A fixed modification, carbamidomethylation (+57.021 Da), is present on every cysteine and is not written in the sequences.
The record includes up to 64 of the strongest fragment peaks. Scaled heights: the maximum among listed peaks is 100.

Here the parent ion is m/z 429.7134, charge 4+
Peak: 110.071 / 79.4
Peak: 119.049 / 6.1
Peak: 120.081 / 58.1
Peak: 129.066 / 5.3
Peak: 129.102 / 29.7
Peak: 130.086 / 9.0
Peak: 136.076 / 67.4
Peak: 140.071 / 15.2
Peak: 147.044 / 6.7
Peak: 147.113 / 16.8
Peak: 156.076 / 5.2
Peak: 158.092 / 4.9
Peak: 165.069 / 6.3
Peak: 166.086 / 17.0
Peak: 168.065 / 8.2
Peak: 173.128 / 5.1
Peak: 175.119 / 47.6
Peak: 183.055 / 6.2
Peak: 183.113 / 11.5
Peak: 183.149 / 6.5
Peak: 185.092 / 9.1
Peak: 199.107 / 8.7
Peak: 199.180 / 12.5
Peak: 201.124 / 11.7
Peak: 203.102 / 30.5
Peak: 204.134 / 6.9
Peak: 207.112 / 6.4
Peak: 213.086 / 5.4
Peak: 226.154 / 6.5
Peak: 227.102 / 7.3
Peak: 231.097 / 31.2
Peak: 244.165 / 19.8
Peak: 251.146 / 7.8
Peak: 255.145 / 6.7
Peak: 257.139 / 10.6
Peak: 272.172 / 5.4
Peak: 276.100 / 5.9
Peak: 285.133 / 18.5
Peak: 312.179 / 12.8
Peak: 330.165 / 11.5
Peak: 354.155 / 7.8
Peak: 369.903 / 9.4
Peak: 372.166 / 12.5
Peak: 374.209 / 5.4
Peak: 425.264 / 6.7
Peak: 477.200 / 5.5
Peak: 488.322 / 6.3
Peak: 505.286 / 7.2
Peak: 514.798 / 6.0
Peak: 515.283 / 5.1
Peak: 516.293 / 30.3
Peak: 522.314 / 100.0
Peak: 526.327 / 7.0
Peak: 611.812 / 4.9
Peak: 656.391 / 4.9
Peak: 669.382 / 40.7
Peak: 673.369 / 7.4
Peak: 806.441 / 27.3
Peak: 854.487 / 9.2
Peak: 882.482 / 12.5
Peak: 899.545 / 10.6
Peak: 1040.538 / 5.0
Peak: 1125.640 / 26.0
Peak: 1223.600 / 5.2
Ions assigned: y1 (175.119) | y2 (312.179) | y3 (425.264) | y4 (522.314) | y5 (669.382) | y6 (806.441) | y8 (1040.538) | b2 (231.097) | b3 (330.165) | b4 (477.200) | y1-NH3 (158.092) | y4-NH3 (505.286) | y10-NH3²⁺ (611.812) | b2-H2O (213.086) | a2 (203.102) | FH-CO internal (257.139) | M(+15.99)Q internal (276.100) | FH internal (285.133) | SFH-H2O internal (354.155) | SFH internal (372.166) | imm. H (110.071) | imm. F (120.081)
Candidate: TEVM(+15.99)QASFHFPLHR (confidence 0.99)
Mass error: -0.3 ppm | Matched intensity: 53% | Bond coverage: 10 of 13 | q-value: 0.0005 | Measured neutral mass: 1714.824 Da | Order not shown by the fragments: T1-E2, Q5-A6, S7-F8

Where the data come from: The study's record names Spodoptera frugiperda and Trichoplusia ni. The sample: strain: Sf21; material: cells; extract: tryptic peptides, high pH reversed-phase prefractionated; method: MaxQuant Andromeda peak list, HCD FTMS. Proteins were proteolysed with trypsin. Note that fragments of known charge are reported as if singly charged.